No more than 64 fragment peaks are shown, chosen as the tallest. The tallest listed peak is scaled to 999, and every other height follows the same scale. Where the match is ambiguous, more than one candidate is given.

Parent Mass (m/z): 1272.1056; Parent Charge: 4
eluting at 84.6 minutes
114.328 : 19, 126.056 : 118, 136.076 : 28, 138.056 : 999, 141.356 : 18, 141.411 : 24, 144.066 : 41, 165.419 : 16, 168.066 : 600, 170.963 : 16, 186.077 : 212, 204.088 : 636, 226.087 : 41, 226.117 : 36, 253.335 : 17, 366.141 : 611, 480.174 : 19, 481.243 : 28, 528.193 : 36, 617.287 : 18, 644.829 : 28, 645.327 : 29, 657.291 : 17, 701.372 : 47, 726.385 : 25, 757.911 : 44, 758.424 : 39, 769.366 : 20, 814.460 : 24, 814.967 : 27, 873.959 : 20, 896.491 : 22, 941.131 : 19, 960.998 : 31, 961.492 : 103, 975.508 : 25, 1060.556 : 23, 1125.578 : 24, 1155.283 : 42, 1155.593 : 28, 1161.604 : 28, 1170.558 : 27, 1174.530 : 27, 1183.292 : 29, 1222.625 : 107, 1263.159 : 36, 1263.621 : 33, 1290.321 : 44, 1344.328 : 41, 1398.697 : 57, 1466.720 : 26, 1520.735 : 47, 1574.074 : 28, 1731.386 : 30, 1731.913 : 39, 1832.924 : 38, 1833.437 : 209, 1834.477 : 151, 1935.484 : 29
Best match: VRWQPVSGASGYLLLYEPVN[Glycan:HexNAc4Hex5]ATVPATEKEMR with an M+1 precursor
ID confidence: highly likely, 90%
Mods: an N-glycan of composition HexNAc4Hex5 on N20
Formula: C218H347N45O91S
Matched intensity: 74%
From protein: Collagen alpha-1(XII) chain isoform X1 (COL12A1, A0ABM5GDJ7)
Location: 1493-1523
Taxon: Pogona vitticeps
Peaks accounted for: y8+ = 961.492, y8++ = 481.243, y9+ = 1060.556, y10+ = 1161.604, b11+ = 1125.578, b12++ = 644.829, b13++ = 701.372, b14++ = 757.911, b15++ = 814.460, HexNAc fragment = 138.056, HexNAc fragment = 144.066, HexNAc-2H2O = 168.066, HexNAc-H2O = 186.077, HexNAc = 204.088, HexHexNAc = 366.141, Hex2HexNAc = 528.193, Y0++ = 1731.386, Y1++ = 1832.924, immonium Y = 136.076, b12++ isotope = 645.327, b15++ isotope = 814.967, Y1++ isotope = 1833.437

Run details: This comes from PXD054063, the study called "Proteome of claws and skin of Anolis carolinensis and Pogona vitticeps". Organisms in this study: Anolis carolinensis and Pogona vitticeps. Sample conditions: material: back skin. Protein cleavage by trypsin. Setup: Orbitrap Exploris 480, HCD.